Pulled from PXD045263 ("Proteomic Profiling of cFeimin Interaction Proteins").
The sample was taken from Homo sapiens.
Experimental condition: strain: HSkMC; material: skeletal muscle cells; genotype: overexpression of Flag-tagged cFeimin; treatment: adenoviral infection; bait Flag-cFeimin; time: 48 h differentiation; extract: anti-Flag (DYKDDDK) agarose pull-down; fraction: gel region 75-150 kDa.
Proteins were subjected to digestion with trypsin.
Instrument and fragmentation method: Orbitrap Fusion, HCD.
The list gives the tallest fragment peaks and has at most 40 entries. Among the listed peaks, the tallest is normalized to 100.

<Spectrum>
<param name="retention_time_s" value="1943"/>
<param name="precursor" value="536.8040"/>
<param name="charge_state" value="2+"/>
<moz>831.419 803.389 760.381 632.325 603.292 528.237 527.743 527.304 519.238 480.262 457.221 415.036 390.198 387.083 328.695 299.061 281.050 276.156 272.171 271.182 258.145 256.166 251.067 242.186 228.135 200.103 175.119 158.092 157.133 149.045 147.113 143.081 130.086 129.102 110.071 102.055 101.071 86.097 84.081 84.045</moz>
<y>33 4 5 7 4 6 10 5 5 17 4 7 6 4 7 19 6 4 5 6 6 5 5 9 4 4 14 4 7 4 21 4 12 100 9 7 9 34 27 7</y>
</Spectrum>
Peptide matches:
* LKAQLENEK 99%
Chemical formula: C46H81N13O16; Theoretical neutral mass: 1071.5924 Da; Precursor error: +1.0 ppm; Matched intensity: 68%; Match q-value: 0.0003; From protein: Cytospin-A (SPECC1L, Q69YQ0); Protein positions: 579-587; Taxon: Homo sapiens; Order not fixed by the main ion series: none
Peaks accounted for:
y1: 147.113
y2: 276.156
y3: 390.198
y4: 519.238
y5: 632.325
y6: 760.381
y7: 831.419
y8 2+: 480.262
b2: 242.186
y1-H2O: 129.102
y1-NH3: 130.086
y2-H2O: 258.145
immonium E-H2O: 84.045
immonium K-NH3: 84.081
immonium L/I: 86.097
immonium Q: 101.071
immonium E: 102.055